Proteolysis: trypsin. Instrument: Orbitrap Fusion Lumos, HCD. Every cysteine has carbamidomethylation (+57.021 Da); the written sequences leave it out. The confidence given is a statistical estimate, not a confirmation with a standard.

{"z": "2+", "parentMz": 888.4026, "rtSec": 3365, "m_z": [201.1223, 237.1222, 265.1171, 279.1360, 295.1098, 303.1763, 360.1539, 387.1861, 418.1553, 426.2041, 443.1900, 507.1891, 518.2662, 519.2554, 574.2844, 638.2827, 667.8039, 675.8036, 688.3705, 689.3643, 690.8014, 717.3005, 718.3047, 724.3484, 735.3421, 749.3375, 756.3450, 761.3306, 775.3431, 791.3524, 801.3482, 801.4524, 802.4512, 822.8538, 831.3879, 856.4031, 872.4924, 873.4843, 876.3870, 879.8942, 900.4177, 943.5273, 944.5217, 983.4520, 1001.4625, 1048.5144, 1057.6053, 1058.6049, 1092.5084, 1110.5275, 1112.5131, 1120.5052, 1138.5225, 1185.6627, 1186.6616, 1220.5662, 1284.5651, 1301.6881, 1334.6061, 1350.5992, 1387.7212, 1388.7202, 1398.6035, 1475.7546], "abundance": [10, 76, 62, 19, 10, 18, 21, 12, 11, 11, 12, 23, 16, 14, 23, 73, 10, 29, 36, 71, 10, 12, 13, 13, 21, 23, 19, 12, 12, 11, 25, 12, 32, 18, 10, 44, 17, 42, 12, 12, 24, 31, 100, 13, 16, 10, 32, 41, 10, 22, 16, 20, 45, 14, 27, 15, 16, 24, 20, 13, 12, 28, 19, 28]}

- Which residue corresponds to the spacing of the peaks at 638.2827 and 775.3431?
  For a gap of 137.0604, the match is histidine (H), with residue mass 137.0589.

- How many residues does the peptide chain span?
  Peptide length = 15 residues.

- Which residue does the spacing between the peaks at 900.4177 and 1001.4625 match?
  The gap is 101.0448, which matches threonine (T), residue mass 101.0477.

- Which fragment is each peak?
  279.1360 y2; 426.2041 y3; 638.2827 y5; 775.3431 y6; 876.3870 y7; 1112.5131 y9; 1284.5651 y11; 1398.6035 y12; 756.3450 y13^2; 265.1171 b2; 801.3482 b7; 900.4177 b8; 1001.4625 b9; 1138.5225 b10; 1350.5992 b12; 675.8036 b12^2; 749.3375 b13^2; 822.8538 b14^2; 574.2844 y5-CH4SO; 1048.5144 y9-CH4SO; 1220.5662 y11-CH4SO; 1334.6061 y12-CH4SO; 690.8014 y12-H2O^2; 724.3484 y13-CH4SO^2; 983.4520 b9-H2O; 1120.5052 b10-H2O; 237.1222 a2; 1110.5275 a10; 856.4031 parent-CH4SO^2; 879.8942 parent-NH3^2; 360.1539 PDF internal; 507.1891 PDFM(ox) internal

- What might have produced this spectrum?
  #1 TYLNGDHVTHPDFM(ox)L: 0.99